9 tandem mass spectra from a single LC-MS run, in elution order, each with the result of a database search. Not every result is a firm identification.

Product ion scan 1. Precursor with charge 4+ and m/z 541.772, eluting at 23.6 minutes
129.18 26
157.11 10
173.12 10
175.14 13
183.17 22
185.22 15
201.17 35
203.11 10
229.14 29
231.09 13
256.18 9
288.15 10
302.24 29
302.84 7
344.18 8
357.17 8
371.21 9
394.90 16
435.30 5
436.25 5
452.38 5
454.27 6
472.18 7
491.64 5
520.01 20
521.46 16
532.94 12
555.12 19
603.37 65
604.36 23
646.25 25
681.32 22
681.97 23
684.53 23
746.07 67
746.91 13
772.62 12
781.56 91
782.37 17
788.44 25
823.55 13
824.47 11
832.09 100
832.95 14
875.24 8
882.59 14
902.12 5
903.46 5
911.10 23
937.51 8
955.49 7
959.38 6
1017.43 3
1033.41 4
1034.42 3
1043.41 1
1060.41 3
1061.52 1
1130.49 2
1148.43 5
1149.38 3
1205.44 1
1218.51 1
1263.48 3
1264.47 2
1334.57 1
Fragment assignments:
- 175.14: y1 +R
- 435.30: y3 +LF
- 603.37: y5 +PA
- 788.44: y7 +GK
- 394.90: y7++
- 903.46: y8 +N(+0.98)
- 452.38: y8++
- 681.32: y12++
- 746.07: y13++ +E
- 832.09: y15++ +TA
- 555.12: y15+++
- 882.59: y16++ +T
- 911.10: y17++ +G
- 684.53: y19+++ +DD
- 229.14: b2 +LD
- 344.18: b3 +D
- 157.11: y1-H2O
- 902.12: y17-H2O++
- 201.17: a2
- 302.24: y5++ or b6++
- 521.46: y14+++ or b15+++
- 646.25: y18+++ or a7
- 772.62: y14-H2O++ or b15-H2O++
- 781.56: y14++ or b15++
- 604.36: y5 isotope
Assignment: LDDGTTAESTRNN(+0.98)GKPALFR
Match confidence: 0.98
Other candidates: n/a

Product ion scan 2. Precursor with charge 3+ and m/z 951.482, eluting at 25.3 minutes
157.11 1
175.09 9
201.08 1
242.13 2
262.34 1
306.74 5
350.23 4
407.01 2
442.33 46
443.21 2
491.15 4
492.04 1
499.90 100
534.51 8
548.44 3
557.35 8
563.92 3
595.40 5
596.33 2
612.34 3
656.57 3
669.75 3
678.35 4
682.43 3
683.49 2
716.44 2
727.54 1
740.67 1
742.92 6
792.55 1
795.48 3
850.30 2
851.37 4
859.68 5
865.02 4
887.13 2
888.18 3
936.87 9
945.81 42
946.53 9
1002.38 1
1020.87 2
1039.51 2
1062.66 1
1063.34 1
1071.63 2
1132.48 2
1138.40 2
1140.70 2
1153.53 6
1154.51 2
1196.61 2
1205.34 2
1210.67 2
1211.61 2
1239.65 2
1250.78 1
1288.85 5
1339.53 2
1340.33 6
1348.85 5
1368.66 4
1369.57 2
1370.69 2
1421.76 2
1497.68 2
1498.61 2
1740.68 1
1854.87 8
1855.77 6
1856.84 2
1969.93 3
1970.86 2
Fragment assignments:
- 175.09: y1 +R
- 612.34: y5
- 306.74: y5++
- 350.23: y6++ +S
- 442.33: y8++ +AL
- 499.90: y9++ +D
- 557.35: y10++ +N(+0.98)
- 678.35: y12++ +QN
- 742.92: y13++ +E
- 1039.51: b10
- 563.92: b11++ +S
- 1368.66: b13 +LE
- 1497.68: b14 +E
- 1854.87: b17 +QNN(+0.98)
- 1969.93: b18 +D
- 595.40: y5-NH3
- 682.43: y6-NH3
- 795.48: y7-NH3
- 1210.67: y11-NH3
- 242.13: b3-H2O
- 1211.61: a12
- 945.81: parent-H2O+++
- 596.33: y5-NH3 isotope
- 1369.57: b13 isotope
- 1498.61: b14 isotope
- 1855.77: b17 isotope
- 1970.86: b18 isotope
Assignment: ASTPAQRQQASLEEQNN(+0.98)DALSPAIRR
Match confidence: 0.95
Other candidates: n/a

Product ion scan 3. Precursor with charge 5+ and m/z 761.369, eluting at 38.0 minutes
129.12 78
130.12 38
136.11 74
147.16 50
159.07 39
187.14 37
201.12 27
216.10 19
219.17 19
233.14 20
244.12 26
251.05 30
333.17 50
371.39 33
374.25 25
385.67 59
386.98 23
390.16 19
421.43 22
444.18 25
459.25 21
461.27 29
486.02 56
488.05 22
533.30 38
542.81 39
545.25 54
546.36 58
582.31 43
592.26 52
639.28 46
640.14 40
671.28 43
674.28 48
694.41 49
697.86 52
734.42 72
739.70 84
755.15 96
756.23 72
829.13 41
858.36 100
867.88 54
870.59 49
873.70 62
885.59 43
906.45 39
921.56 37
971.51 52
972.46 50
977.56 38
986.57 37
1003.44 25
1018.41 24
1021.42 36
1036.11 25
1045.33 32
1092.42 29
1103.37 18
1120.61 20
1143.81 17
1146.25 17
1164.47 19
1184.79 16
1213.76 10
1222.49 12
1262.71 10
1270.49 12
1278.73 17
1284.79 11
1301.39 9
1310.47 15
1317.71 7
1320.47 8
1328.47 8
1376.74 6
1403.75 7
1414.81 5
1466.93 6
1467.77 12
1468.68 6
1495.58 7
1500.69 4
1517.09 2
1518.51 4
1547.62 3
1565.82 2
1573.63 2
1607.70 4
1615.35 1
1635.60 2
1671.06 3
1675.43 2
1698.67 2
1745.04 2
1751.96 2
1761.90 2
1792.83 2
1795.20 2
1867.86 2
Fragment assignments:
- 147.16: y1 +K
- 333.17: y2 +W
- 461.27: y3 +Q
- 921.56: y7
- 1164.47: y9 +KD
- 1278.73: y11 +GG
- 873.70: y23+++
- 251.05: b2 +YS
- 459.25: b4 +AH
- 546.36: b5 +S
- 385.67: b7++ +SH
- 486.02: b9++ +VT
- 542.81: b10++ +N
- 592.26: b11++ +V
- 1270.49: b12 +S
- 1518.51: b14 +FT
- 885.59: b16++ +HN
- 986.57: b18++ +DS
- 1671.06: b31++
- 129.12: y1-H2O
- 444.18: y3-NH3
- 1018.41: y8-H2O
- 233.14: b2-H2O
- 1500.69: b14-H2O
- 136.11: immonium Y
- 159.07: immonium W
Assignment: YSAHSSHVTNVSFTHNDSHLISTGGKDM(+15.99)SIIQWK selected as M+2
Match confidence: 0.90
Other candidates: YSAHSSHVTNVSFTHN(+0.98)DSHLISTGGKDM(+15.99)SIIQWK selected as M+1 (prob. 0.05)

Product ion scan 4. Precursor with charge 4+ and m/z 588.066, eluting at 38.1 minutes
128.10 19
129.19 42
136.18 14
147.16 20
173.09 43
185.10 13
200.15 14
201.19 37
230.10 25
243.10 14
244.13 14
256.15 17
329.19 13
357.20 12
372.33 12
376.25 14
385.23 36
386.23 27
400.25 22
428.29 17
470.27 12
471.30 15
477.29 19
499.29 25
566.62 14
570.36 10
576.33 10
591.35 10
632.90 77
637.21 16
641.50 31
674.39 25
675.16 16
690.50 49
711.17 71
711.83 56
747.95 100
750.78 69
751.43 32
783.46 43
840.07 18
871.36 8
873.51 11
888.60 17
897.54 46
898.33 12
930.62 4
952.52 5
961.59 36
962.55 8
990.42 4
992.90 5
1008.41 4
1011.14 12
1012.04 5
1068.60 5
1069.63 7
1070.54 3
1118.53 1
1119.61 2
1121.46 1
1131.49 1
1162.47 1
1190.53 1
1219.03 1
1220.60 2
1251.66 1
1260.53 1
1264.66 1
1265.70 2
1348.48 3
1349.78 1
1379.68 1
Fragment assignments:
- 147.16: y1 +K
- 376.25: y4 +TGA
- 477.29: y5 +T
- 576.33: y6 +V
- 888.60: y9 +AIQ
- 1264.66: y12 +GYR
- 632.90: y12++
- 1379.68: y13 +D
- 690.50: y13++
- 747.95: y14++ +N(+0.98)
- 499.29: y14+++
- 783.46: y15++ +A
- 840.07: y16++ +L
- 897.54: y17++ +D
- 961.59: y18++ +K
- 641.50: y18+++
- 1011.14: y19++ +V
- 750.78: y21+++ +TQ
- 201.19: b2 +VT
- 329.19: b3 +Q
- 428.29: b4 +V
- 711.83: b20+++
- 129.19: y1-H2O
- 200.15: y2-H2O
- 1068.60: b10-NH3
- 173.09: a2
- 136.18: immonium Y
Assignment: VTQVKDLAN(+0.98)DGYRAIQVTTGAK
Match confidence: 0.95
Other candidates: n/a

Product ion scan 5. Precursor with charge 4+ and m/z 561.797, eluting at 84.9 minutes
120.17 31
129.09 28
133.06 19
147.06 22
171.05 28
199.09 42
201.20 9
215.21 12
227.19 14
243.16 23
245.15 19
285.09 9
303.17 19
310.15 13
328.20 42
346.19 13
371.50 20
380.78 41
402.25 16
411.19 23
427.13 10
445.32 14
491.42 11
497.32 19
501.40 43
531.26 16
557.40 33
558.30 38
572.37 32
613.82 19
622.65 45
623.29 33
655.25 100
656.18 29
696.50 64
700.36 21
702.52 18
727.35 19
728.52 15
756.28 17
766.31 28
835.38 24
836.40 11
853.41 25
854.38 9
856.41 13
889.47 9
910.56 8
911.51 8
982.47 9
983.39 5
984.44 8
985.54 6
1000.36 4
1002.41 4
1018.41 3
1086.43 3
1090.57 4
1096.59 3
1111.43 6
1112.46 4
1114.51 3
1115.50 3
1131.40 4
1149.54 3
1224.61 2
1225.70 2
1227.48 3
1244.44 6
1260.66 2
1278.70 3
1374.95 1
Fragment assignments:
- 147.06: y1 +K
- 310.15: y2 +Y
- 411.19: y3 +T
- 558.30: y4 +F
- 655.25: y5 +P
- 328.20: y5++
- 756.28: y6 +T
- 853.41: y7 +P
- 427.13: y7++
- 1000.36: y8 +F
- 856.41: y14++
- 380.78: b6++
- 889.47: b7 +E
- 445.32: b7++
- 1002.41: b8 +L
- 622.65: b10++ +LE
- 696.50: b11++ +F
- 700.36: b17+++
- 129.09: y1-H2O
- 982.47: y8-H2O
- 1111.43: y9-H2O
- 1224.61: y10-H2O
- 911.51: y15-H2O++
- 984.44: b8-H2O
- 557.40: parent-H2O++++
- 120.17: immonium F
- 656.18: y5 isotope
- 854.38: y7 isotope
- 983.39: y8-H2O isotope
Assignment: (+27.99)-M(+15.99)KTKLNELLEFPTPFTYK
Match confidence: 0.75
Other candidates: n/a

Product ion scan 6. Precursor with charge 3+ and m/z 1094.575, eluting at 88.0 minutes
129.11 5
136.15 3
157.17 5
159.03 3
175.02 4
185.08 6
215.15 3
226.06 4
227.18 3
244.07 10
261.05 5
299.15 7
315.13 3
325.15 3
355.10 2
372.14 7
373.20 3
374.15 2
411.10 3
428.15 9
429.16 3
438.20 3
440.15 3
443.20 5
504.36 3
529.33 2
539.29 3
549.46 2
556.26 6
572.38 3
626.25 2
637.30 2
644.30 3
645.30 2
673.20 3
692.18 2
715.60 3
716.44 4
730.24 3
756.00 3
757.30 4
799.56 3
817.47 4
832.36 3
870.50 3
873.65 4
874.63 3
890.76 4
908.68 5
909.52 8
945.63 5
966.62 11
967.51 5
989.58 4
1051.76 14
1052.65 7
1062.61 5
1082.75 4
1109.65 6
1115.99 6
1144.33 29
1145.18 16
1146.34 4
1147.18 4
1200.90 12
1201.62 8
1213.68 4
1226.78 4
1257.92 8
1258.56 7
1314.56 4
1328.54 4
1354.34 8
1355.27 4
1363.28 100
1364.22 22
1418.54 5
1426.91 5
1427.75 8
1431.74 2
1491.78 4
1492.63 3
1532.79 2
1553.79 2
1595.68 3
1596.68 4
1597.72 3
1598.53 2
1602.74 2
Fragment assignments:
- 175.02: y1 +R
- 637.30: y12++
- 1431.74: y14 +SA
- 817.47: y16++ +SD
- 966.62: y18++ +WL
- 1051.76: y20++ +GI
- 1115.99: y21++ +Q
- 1144.33: y22++ +G
- 1200.90: y23++ +L
- 1257.92: y24++ +N
- 1314.56: y25++ +L
- 1363.28: y26++ +P
- 1491.78: y28++ +EQ
- 185.08: b2 +AI
- 299.15: b3 +N
- 428.15: b4 +E
- 556.26: b5 +Q
- 1553.79: b30++
- 244.07: y2-H2O
- 411.10: b4-NH3
- 159.03: immonium W
- 429.16: b4 isotope
Assignment: AINEQPLNLGQGIWLSDSAEGN(+0.98)LRSAIAVSR selected as M+1
Match confidence: 0.85
Other candidates: n/a

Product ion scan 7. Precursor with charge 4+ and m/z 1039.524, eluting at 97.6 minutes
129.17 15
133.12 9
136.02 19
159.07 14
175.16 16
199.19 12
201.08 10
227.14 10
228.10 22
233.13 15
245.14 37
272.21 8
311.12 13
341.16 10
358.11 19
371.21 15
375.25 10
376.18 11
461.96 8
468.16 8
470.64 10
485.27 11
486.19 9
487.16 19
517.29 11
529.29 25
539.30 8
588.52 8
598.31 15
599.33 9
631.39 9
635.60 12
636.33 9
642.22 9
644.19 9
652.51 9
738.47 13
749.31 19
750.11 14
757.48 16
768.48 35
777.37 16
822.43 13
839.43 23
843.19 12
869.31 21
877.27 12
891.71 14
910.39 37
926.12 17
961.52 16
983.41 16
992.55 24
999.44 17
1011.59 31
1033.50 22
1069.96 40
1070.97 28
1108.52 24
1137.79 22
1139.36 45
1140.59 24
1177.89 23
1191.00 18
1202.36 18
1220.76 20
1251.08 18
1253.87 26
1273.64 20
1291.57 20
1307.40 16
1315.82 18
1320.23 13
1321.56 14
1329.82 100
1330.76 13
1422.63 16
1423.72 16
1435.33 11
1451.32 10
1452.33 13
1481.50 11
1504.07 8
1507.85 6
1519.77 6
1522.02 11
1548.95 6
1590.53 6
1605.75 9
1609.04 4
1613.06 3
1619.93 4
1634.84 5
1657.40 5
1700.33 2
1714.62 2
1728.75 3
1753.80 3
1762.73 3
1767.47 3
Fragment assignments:
- 175.16: y1 +R
- 371.21: y3 +PV
- 485.27: y4 +N
- 598.31: y5 +L
- 768.48: y7 +GL
- 839.43: y8 +A
- 910.39: y9 +A
- 1011.59: y10 +T
- 1140.59: y11 +E
- 1423.72: y26++
- 1700.33: y30++
- 201.08: b2 +SL
- 272.21: b3 +A
- 1422.63: b12
- 1519.77: b13 +P
- 1329.82: b23++
- 822.43: y8-NH3
- 1291.57: b11-H2O
- 1069.96: b18-H2O++
- 136.02: immonium Y
Assignment: SLADIQQRYPHLPYQFQASEN(+0.98)GLPM(+15.99)IETAAGLLNPVR
Match confidence: 0.50
Other candidates: SLADIQQRYPHLPYQFQ(+0.98)ASENGLPM(+15.99)IETAAGLLNPVR (prob. 0.15); SLADIQQRYPHLPYQ(+0.98)FQASENGLPM(+15.99)IETAAGLLNPVR (prob. 0.10)

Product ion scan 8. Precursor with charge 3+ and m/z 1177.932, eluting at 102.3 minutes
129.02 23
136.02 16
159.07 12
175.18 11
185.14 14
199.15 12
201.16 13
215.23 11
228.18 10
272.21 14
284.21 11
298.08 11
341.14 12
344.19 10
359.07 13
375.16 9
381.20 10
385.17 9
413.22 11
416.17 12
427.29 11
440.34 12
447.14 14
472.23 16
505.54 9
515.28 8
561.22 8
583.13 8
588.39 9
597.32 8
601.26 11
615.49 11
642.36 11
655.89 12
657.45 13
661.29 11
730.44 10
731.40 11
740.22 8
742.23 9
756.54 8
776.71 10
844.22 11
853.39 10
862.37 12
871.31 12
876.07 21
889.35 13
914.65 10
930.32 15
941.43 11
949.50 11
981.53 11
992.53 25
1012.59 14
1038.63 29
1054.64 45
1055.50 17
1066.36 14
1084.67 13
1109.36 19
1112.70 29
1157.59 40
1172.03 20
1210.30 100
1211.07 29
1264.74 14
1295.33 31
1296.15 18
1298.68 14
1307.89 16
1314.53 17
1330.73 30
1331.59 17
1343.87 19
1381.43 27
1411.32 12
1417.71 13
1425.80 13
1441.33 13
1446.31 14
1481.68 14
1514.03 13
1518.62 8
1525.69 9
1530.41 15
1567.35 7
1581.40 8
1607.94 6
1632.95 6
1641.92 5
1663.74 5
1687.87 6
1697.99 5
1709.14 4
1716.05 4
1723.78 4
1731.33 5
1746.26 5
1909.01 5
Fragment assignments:
- 381.20: y3 +FSK
- 740.22: y6 +EN(+0.98)D
- 1210.30: y21++
- 1295.33: y23++ +GI
- 1330.73: y24++ +A
- 1481.68: y27++ +AQT
- 185.14: b2 +IA
- 272.21: b3 +S
- 359.07: b4 +S
- 472.23: b5 +I
- 642.36: b7 +VA
- 1112.70: b12
- 1518.62: b29++
- 1663.74: y14-H2O
- 341.14: b4-H2O
- 981.53: b11-H2O
- 1567.35: b30-H2O++
- 1084.67: a12
- 1054.64: y8 or b22++
- 1172.03: parent-H2O+++
- 159.07: immonium W
Assignment: IASSIVAQTAGIPTLPWSGSGLRVDWQEN(+0.98)DFSK
Match confidence: 0.45
Other candidates: IASSIVAQTAGIPTLPWSGSGLRVDWQENDFSK selected as M+1 (prob. 0.40)

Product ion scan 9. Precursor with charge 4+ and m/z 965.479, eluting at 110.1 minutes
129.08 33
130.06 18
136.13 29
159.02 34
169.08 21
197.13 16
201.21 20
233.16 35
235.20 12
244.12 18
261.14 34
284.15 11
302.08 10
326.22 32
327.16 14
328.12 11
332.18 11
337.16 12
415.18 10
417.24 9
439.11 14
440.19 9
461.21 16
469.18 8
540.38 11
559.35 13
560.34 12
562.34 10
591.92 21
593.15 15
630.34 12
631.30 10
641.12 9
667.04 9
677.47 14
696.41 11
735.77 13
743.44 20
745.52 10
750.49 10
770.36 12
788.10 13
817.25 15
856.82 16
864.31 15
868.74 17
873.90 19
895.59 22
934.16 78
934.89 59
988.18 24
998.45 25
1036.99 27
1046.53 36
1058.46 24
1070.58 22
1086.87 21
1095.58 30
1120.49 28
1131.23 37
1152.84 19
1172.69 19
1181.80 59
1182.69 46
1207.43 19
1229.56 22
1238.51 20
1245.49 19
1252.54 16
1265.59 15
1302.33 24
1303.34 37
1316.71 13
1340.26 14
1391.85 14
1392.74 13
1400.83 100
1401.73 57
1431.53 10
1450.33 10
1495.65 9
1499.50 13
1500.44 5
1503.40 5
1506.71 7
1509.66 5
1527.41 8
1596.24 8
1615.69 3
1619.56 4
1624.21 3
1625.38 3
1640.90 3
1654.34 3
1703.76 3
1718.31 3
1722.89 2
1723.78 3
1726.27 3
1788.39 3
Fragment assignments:
- 559.35: y5
- 630.34: y6 +A
- 743.44: y7 +L
- 591.92: y11++
- 1495.65: y14 +VVD
- 1095.58: y20++
- 1131.23: y21++ +A
- 1181.80: y22++ +T
- 1400.83: y26++
- 934.16: y26+++
- 1450.33: y27++ +V
- 1527.41: y29++ +GP
- 261.14: b2 +FL
- 332.18: b3 +A
- 461.21: b4 +E
- 562.34: b5 +T
- 677.47: b6 +D
- 1058.46: b10
- 129.08: y1-H2O
- 1391.85: y26-H2O++
- 233.16: a2
Assignment: FLAETDQGPVPVEITAVEDDHVVVDGNHMLAGQNLK selected as M+1
Match confidence: 0.50
Other candidates: FLAETDQ(+0.98)GPVPVEITAVEDDHVVVDGNHMLAGQNLK (prob. 0.05)

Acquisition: Digestion protease: trypsin. Spectra were acquired by HCD fragmentation; the instrument was Orbitrap Fusion. The fragment scans are low resolution (about ±0.5 m/z).